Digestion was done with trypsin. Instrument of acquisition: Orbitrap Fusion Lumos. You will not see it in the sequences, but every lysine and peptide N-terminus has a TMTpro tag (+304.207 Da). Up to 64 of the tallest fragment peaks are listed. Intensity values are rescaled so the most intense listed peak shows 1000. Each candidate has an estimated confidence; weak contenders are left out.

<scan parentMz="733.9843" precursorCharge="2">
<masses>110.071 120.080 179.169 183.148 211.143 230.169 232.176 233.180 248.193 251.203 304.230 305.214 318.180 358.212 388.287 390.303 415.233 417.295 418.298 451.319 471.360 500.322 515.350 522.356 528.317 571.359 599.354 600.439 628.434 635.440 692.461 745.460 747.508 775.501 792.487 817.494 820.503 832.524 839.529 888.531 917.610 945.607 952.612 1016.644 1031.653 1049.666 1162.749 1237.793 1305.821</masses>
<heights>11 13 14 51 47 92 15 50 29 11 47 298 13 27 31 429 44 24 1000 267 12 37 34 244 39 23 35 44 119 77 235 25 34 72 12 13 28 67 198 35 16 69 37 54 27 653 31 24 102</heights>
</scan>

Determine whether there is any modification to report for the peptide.
No modification to report.

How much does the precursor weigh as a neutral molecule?
Mass (neutral) 1465.954 Da, computed as (m/z − 1.00728) × 2.

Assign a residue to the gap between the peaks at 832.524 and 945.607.
The gap comes to 113.083. The residue that fits is leucine or isoleucine (L/I), residue mass 113.084.

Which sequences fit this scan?
LPLFGLAK (99%)

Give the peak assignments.
120.08 imm. F | 183.15 internal PL-CO | 211.14 internal PL | 305.21 intact tag | 318.18 internal LFG | 358.21 internal PLF | 390.30 a(1) | 415.23 internal PLFG | 418.30 b(1) | 451.32 y(1) | 515.35 b(2) | 522.36 y(2) | 528.32 internal PLFGL | 599.35 internal PLFGLA | 600.44 a(3) | 628.43 b(3) | 635.44 y(3) | 692.46 y(4) | 747.51 a(4) | 775.50 b(4) | 832.52 b(5) | 839.53 y(5) | 917.61 a(6) | 945.61 b(6) | 952.61 y(6) | 1016.64 b(7) | 1049.67 y(7)

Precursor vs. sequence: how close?
The calculated m/z is 733.9832, so the error is +1.6 ppm.